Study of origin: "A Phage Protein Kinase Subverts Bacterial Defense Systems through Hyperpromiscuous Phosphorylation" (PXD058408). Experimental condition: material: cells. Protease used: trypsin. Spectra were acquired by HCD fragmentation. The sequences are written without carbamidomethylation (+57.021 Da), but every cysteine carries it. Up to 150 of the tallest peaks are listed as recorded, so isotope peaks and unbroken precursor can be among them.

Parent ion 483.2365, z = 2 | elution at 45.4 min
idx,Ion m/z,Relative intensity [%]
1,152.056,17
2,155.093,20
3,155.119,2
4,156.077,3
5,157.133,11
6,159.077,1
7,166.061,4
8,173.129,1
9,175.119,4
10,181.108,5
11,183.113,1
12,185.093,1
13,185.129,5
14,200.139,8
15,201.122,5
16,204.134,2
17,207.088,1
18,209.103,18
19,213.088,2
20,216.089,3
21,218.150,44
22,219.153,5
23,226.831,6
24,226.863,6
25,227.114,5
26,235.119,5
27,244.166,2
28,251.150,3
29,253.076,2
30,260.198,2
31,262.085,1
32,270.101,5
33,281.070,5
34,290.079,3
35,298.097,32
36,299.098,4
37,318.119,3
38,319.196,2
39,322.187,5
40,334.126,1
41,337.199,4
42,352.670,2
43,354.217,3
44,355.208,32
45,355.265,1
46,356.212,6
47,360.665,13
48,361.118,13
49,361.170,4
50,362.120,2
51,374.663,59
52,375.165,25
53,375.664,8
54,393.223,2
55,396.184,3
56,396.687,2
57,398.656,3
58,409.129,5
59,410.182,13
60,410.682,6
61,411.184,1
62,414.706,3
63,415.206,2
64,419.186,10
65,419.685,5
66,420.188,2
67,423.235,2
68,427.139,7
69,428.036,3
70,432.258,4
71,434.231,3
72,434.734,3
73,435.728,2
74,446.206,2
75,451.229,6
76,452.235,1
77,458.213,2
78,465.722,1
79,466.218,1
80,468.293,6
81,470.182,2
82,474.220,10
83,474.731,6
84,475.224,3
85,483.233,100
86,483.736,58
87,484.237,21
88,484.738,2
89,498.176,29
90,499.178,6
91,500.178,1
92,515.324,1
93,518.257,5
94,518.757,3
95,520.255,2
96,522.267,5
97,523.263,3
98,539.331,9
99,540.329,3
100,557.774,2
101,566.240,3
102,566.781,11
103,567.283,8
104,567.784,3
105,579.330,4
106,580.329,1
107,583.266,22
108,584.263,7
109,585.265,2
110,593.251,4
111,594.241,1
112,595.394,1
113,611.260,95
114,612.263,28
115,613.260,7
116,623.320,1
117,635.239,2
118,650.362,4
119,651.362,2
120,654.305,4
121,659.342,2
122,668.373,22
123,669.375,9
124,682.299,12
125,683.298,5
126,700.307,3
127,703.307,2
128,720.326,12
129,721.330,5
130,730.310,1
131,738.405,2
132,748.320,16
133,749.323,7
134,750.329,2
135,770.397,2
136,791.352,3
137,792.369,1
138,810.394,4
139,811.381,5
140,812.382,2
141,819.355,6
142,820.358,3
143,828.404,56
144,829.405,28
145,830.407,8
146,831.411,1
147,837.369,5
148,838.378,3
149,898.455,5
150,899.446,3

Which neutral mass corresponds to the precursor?
Neutral mass: 964.458 Da; formula: (m/z − 1.00728) × 2.

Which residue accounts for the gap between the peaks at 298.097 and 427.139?
Between the peaks lies a gap of 129.042, matching glutamate (E), for which the residue mass is 129.043.

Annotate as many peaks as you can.
218.150 -> y2 +AK, 355.208 -> y3 +H, 468.293 -> y4 +I, 539.331 -> y5 +A, 668.373 -> y6 +E, 828.404 -> y7 +C, 414.706 -> y7^2+, 298.097 -> b2 +HC, 427.139 -> b3 +E, 498.176 -> b4 +A, 611.260 -> b5 +I, 748.320 -> b6 +H, 374.663 -> b6^2+, 819.355 -> b7 +A, 410.182 -> b7^2+, 200.139 -> y2-H2O, 201.122 -> y2-NH3, 337.199 -> y3-H2O, 650.362 -> y6-H2O, 810.394 -> y7-H2O, 811.381 -> y7-NH3, 409.129 -> b3-H2O, 593.251 -> b5-H2O, 730.310 -> b6-H2O, 270.101 -> a2, 470.182 -> a4, 583.266 -> a5, 720.326 -> a6, 483.233 -> p^2+, 157.133 -> int(AI-CO), 181.108 -> int(HA-CO), 185.129 -> int(AI), 209.103 -> int(HA), 251.150 -> int(IH), 262.085 -> int(CE-CO), 290.079 -> int(CE), 322.187 -> int(AIH), 361.118 -> int(CEA), 393.223 -> int(AIHA), 451.229 -> int(EAIH), 219.153 -> y2 13C, 299.098 -> b2 13C, 356.212 -> y3 13C, 362.120 -> int(CEA) 13C, 375.165 -> b6^2+ 13C, 375.664 -> b6^2+ 13C2, 410.682 -> b7^2+ 13C, 411.184 -> b7^2+ 13C2, 415.206 -> y7^2+ 13C, 452.235 -> int(EAIH) 13C, 483.736 -> p^2+ 13C, 484.237 -> p^2+ 13C2, 484.738 -> p^2+ 13C3, 499.178 -> b4 13C, 500.178 -> b4 13C2, 612.263 -> b5 13C, 651.362 -> y6-H2O 13C, 669.375 -> y6 13C, 721.330 -> a6 13C, 749.323 -> b6 13C, 750.329 -> b6 13C2, 812.382 -> y7-NH3 13C, 820.358 -> b7 13C, 829.405 -> y7 13C, 830.407 -> y7 13C2, 831.411 -> y7 13C3

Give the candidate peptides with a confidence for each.
HCEAIHAK - very high